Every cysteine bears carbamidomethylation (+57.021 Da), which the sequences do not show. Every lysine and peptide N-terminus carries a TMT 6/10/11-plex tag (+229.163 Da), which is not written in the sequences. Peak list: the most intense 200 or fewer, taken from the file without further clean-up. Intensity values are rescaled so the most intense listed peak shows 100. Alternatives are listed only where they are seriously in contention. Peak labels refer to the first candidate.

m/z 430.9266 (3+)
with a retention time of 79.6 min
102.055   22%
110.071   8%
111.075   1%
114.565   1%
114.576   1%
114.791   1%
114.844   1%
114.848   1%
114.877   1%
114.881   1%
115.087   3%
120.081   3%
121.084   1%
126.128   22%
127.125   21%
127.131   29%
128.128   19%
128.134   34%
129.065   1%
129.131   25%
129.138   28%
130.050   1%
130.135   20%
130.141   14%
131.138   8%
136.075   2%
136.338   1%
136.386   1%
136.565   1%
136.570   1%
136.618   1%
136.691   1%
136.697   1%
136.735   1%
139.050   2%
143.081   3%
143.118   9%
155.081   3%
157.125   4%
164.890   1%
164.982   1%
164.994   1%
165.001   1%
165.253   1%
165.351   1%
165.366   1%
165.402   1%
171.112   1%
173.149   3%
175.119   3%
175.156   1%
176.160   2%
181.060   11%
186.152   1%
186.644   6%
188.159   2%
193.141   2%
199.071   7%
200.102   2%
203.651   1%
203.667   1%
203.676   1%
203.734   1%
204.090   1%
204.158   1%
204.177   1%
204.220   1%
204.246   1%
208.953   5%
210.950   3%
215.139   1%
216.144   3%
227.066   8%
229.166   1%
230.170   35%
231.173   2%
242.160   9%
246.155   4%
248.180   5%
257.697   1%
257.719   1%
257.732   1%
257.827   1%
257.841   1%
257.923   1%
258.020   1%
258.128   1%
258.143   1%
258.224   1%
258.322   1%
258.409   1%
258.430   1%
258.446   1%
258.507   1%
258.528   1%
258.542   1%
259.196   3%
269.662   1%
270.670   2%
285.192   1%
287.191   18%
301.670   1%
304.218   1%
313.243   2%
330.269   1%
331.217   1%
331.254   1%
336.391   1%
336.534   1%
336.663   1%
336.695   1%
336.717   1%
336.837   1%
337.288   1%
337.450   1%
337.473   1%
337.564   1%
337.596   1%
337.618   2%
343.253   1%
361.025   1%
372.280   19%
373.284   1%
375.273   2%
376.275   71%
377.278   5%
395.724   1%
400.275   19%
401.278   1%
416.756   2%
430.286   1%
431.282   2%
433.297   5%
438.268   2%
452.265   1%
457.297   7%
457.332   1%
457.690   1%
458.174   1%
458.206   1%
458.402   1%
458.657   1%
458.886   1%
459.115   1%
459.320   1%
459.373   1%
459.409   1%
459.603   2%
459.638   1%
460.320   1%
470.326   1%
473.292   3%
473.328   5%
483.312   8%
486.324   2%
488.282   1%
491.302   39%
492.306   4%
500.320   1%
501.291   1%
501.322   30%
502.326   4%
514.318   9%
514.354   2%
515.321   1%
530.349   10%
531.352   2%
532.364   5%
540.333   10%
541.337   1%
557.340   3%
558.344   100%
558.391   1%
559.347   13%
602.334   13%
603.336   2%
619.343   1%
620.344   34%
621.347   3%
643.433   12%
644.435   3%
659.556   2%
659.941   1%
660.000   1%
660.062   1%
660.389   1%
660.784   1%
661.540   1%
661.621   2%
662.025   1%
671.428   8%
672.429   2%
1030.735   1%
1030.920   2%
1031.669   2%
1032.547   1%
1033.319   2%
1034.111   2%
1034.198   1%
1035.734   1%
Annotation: 558.344 (b4), 376.275 (y1), 491.302 (y2), 230.170 (intact tag), 128.134 (reporter ion), 620.344 (y3), 501.322 (b3), 127.131 (reporter ion), 129.138 (reporter ion), 129.131 (reporter ion), 126.128 (reporter ion), 102.055 (immonium E), 127.125 (reporter ion), 130.135 (reporter ion), 128.128 (reporter ion), 400.275 (b2), 372.280 (a2), 287.191 (b1), 130.141 (reporter ion), 559.347 (b4 isotope), 602.334 (y3-18), 643.433 (a5), 530.349 (a4), 540.333 (b4-18), 143.118 (int. GI-28), 131.138 (reporter ion), 483.312 (b3-18), 671.428 (b5), 473.328 (a3), 377.278 (y1 isotope), 246.155 (y2(2+)), 502.326 (b3 isotope), 492.306 (y2 isotope), 621.347 (y3 isotope), 473.292 (y2-18), 644.435 (a5 isotope), 259.196 (a1), 231.173 (intact tag isotope), 531.352 (a4 isotope), 603.336 (y3-18 isotope), 672.429 (b5 isotope), 401.278 (b2 isotope), 215.139 (int. IT), 171.112 (int. GI), 373.284 (a2 isotope), 395.724 (y5(2+)), 541.337 (b4-18 isotope), 301.670 (y3-18(2+))
Top candidate: GITGIEDK 99%
Modified residues: only the fixed ones; Chemical formula: C51[13C]8H101N11[15N]2O18; Error: -1.3 ppm; Matched intensity: 74%; Backbone bonds with an ion: 7 of 7; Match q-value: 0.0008; From protein: Transketolase (Tkt, P40142); Protein's organism: Mus musculus; Residues whose order the peaks leave open: none

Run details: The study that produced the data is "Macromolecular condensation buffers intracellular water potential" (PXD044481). Origin (species): Mus musculus. The sample: material: primary lung fibroblasts; tmt channels: control, hypoosmotic, hyperosmotic, low temperature, high temperature (duplicates) mixed in one run. Digestion: trypsin. Mass spectrometer: Q Exactive. Fragmentation method: HCD.